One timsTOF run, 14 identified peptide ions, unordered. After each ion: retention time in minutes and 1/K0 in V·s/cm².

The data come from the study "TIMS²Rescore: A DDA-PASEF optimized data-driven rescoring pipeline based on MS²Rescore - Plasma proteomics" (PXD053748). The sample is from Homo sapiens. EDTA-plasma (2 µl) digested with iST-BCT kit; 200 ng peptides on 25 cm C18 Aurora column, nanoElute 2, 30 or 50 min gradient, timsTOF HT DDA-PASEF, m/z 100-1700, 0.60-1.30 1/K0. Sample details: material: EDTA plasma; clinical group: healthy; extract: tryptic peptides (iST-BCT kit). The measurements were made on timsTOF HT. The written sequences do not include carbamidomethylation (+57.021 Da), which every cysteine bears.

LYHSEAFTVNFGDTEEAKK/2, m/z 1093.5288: 22.5 min, 1/K0 1.269
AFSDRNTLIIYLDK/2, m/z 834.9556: 27.8 min, 1/K0 1.079
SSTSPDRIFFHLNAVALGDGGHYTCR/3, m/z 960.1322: 27.6 min, 1/K0 1.121
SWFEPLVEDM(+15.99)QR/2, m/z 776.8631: 29.6 min, 1/K0 1.006
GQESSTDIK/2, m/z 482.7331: 8.2 min, 1/K0 0.817
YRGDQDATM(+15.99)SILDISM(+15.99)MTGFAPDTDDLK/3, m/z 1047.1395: 31.7 min, 1/K0 1.065
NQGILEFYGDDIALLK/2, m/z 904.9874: 32.4 min, 1/K0 1.162
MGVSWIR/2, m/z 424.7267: 24.2 min, 1/K0 0.756
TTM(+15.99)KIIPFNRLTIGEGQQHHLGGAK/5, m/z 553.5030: 21.3 min, 1/K0 0.833
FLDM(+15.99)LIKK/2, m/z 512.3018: 23.0 min, 1/K0 0.868
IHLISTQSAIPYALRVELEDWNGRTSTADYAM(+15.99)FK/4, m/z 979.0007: 31.4 min, 1/K0 1.100
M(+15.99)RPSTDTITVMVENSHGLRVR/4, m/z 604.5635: 23.0 min, 1/K0 0.877
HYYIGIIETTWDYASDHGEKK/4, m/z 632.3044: 28.1 min, 1/K0 0.852
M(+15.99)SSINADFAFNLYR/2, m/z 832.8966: 30.7 min, 1/K0 1.069